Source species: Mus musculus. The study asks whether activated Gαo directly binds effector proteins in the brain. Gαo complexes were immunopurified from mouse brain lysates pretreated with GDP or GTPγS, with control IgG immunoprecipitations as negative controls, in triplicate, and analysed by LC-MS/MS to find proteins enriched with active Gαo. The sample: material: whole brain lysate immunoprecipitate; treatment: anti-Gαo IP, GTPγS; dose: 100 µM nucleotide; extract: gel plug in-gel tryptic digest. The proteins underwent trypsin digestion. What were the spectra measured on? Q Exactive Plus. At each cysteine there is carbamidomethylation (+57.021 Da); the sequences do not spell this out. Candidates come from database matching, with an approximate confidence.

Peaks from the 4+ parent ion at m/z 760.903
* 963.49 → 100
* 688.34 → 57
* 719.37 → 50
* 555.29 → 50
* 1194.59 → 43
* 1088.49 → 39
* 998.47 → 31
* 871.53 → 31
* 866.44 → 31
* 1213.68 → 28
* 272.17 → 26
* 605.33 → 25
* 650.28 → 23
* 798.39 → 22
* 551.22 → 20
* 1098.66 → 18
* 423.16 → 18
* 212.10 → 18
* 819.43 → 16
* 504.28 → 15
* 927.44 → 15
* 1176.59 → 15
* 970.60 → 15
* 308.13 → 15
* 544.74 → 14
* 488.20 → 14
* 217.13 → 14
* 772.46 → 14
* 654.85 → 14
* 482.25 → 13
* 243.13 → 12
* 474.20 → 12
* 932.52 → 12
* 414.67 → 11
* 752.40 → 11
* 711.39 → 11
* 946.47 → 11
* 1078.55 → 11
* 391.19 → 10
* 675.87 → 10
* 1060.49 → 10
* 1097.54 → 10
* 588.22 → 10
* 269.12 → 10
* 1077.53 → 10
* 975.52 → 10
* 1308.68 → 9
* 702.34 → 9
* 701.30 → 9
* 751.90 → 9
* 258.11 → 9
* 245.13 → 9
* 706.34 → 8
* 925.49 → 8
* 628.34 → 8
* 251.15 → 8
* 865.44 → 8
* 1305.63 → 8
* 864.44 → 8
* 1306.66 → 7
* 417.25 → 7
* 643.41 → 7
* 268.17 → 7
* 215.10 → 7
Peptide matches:
1) AIIEKEYQPHVIVSTTGPNPFNTLTDR 0.90
Modifications: none | Calculated monoisotopic mass: 3039.5665 Da | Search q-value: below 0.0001 | From protein: Alpha-adducin (Add1, Q9QYC0) | Location: 544-570 | Species: Mus musculus | Neutral mass: 3039.583 Da
Peak assignments: int(GPN) = 269.12, y3 = 391.19, y8^2 = 482.25, y4 = 504.28, y5 = 605.33, b11^2 = 654.85, y6-NH3 = 702.34, b12^2 = 711.39, y6 = 719.37, b13-NH3^2 = 752.40, y7 = 866.44, b17-NH3^2 = 925.49, y8-NH3 = 946.47, y8 = 963.49, b8 = 975.52, y9-NH3 = 1060.49, y9 = 1077.53, b11 = 1308.68